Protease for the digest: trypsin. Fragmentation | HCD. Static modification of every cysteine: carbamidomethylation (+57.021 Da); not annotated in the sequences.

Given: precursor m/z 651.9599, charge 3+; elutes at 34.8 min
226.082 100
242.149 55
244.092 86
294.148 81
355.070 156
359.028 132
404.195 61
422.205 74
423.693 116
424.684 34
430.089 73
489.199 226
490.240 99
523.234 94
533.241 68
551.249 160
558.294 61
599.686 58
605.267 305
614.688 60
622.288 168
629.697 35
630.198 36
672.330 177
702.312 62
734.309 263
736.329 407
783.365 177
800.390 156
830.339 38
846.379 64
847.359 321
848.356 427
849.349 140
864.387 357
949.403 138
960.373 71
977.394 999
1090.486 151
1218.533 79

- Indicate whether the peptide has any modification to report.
  Yes, as follows: oxidation on M15.

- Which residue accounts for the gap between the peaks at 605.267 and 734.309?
  A residue mass of 129.043, that of glutamate (E), matches the observed gap of 129.042.

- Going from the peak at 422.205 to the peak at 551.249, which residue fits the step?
  gap=129.044; residue=glutamate (E); residue mass=129.043

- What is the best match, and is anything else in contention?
  1. REGFDENEIQNAEQM(+15.99)K (0.99)

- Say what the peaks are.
  226.082 (int EN-H2O), 242.149 (int IQ), 244.092 (int EN), 294.148 (y2), 404.195 (y3-H2O), 422.205 (y3), 423.693 (y7-H2O²⁺), 424.684 (b7²⁺), 489.199 (b8²⁺), 490.240 (b4), 533.241 (y4-H2O), 551.249 (y4), 605.267 (b5), 622.288 (y5), 672.330 (y6-CH4SO), 702.312 (b12²⁺), 734.309 (b6), 736.329 (y6), 800.390 (y7-CH4SO), 830.339 (b7-H2O), 846.379 (y7-H2O), 847.359 (y7-NH3), 848.356 (b7), 864.387 (y7), 949.403 (a8), 960.373 (b8-NH3), 977.394 (b8), 1090.486 (b9), 1218.533 (b10)

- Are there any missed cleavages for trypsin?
  1, on the C-terminal side of R1.

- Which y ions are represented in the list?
  y2, y3, y4, y5, y6 and y7.

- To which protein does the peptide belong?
  Polycystin-2-like protein 2 (PKD2L2, Q9NZM6), residues 551 to 566.